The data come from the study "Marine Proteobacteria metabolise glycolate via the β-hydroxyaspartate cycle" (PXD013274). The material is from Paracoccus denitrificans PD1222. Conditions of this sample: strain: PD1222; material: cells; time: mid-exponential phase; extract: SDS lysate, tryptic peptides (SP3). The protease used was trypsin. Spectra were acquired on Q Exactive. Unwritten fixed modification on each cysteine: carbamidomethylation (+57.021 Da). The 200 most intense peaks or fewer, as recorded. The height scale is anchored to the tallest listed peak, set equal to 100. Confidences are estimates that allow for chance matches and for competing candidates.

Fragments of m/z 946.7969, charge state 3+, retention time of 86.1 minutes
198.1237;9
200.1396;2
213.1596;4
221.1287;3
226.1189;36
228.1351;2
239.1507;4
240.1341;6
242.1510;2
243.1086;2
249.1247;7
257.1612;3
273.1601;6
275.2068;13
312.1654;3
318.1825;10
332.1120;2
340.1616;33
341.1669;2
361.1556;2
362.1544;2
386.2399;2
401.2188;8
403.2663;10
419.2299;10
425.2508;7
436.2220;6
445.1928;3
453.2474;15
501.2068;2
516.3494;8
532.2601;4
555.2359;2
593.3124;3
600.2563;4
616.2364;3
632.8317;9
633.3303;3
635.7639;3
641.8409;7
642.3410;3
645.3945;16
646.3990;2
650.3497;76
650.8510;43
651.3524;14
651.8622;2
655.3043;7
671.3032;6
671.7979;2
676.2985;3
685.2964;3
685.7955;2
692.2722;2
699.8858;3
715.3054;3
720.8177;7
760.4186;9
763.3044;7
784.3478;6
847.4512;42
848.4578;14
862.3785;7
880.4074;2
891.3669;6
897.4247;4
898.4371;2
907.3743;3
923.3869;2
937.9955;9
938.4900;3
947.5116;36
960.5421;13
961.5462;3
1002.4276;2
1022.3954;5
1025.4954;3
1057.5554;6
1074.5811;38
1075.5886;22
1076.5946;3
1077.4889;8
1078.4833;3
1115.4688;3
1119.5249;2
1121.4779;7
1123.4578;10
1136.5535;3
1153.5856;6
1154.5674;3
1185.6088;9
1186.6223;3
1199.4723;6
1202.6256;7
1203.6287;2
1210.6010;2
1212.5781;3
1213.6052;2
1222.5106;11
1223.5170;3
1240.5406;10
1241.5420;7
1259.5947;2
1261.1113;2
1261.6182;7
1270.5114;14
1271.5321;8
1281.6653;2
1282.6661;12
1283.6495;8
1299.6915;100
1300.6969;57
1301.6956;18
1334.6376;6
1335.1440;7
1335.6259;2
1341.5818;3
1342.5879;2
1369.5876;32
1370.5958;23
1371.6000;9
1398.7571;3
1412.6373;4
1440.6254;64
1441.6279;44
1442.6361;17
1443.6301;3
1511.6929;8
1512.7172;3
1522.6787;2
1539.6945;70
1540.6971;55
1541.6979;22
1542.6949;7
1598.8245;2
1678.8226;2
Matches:
1. AVFTMQFDHYEAVPQNISDEIQKK, probability 99%
Modifications: none
Chemical formula: C127H192N32O40S
Precursor mass error: -0.2 ppm
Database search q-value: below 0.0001
Protein match: Elongation factor G (fusA, A1B023)
Position in protein: 682-705
Species: Paracoccus denitrificans
Precursor neutral mass: 2837.369 Da
Assigned peaks:
ion	m/z
int. PQ-CO	198.1237
int. NI-CO	200.1396
int. FT-CO	221.1287
int. PQ	226.1189
int. NI	228.1351
int. IQ	242.1510
int. QN	243.1086
int. FT	249.1247
int. QK	257.1612
y2	275.2068
b3	318.1825
int. PQN	340.1616
int. PQN 13C	341.1669
int. TMQ	361.1556
y3-NH3	386.2399
b4-H2O	401.2188
y3	403.2663
b4	419.2299
int. ISDE	445.1928
int. PQNI	453.2474
int. HYEA	501.2068
y4	516.3494
b5-H2O	532.2601
y10-NH3++	593.3124
y11-NH3++	641.8409
y11-NH3++ 13C	642.3410
y5	645.3945
y5 13C	646.3990
y11++	650.3497
y11++ 13C	650.8510
y11++ 13C2	651.3524
int. PQNISD	655.3043
b11-H2O++	676.2985
b11++	685.2964
b11++ 13C	685.7955
y12++	699.8858
b12++	720.8177
y6	760.4186
y7	847.4512
y7 13C	848.4578
b8-NH3	923.3869
y8	960.5421
y8 13C	961.5462
y9-NH3	1057.5554
y9	1074.5811
y9 13C	1075.5886
y9 13C2	1076.5946
b9	1077.4889
b9 13C	1078.4833
y19-NH3++	1136.5535
y10-NH3	1185.6088
y10-NH3 13C	1186.6223
y10	1202.6256
y10 13C	1203.6287
b10	1240.5406
b10 13C	1241.5420
y21++	1261.1113
y21++ 13C	1261.6182
y11-H2O	1281.6653
y11-NH3	1282.6661
y11	1299.6915
y11 13C	1300.6969
y11 13C2	1301.6956
y22++	1334.6376
y22++ 13C	1335.1440
b11	1369.5876
b11 13C	1370.5958
b11 13C2	1371.6000
y12	1398.7571
a12	1412.6373
b12	1440.6254
b12 13C	1441.6279
b12 13C2	1442.6361
b12 13C3	1443.6301
a13	1511.6929
b13-NH3	1522.6787
b13	1539.6945
b13 13C	1540.6971
b13 13C2	1541.6979
b13 13C3	1542.6949
y14	1598.8245